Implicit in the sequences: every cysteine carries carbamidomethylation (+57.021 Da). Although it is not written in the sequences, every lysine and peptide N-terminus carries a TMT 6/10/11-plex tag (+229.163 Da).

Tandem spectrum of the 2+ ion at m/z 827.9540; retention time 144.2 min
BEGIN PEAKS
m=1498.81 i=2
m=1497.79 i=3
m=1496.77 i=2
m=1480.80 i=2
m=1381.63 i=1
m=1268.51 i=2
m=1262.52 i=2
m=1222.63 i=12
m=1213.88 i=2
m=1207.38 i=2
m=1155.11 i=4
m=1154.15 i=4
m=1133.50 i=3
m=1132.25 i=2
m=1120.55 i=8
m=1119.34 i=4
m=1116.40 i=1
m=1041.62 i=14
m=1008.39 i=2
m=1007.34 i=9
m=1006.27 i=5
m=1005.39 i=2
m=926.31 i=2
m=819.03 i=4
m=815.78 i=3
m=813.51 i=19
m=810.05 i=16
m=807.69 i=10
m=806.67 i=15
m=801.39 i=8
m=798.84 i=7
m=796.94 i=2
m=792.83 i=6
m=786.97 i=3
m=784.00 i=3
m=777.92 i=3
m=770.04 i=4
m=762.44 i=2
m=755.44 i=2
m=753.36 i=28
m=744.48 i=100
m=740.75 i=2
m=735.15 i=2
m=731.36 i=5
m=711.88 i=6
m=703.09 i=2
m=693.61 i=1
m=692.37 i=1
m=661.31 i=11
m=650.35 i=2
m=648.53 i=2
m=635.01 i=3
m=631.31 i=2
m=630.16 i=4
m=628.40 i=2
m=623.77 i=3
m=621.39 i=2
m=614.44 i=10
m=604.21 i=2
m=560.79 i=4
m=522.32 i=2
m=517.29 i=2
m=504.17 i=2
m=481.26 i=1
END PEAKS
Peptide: YEQYLDNLLVR [secure]
Error: +0.3 ppm
Matched intensity: 14%
Cleavages seen: 5 of 10
Taxon: Homo sapiens
Residues the ladder does not order: Y1-E2, L5-D6, N7-V10
Labelled peaks: 614.44 -> y5 | 522.32 -> b2 | 650.35 -> b3 | 813.51 -> b4 | 1041.62 -> b6 | 1480.80 -> b10 | 819.03 -> precursor-H2O^2

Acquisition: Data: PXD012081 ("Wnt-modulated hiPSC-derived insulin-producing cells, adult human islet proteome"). Origin (species): Homo sapiens. Enzyme: trypsin. The instrument was Orbitrap Fusion, and the fragmentation method was CID. Fragment m/z values are accurate only to about 0.5.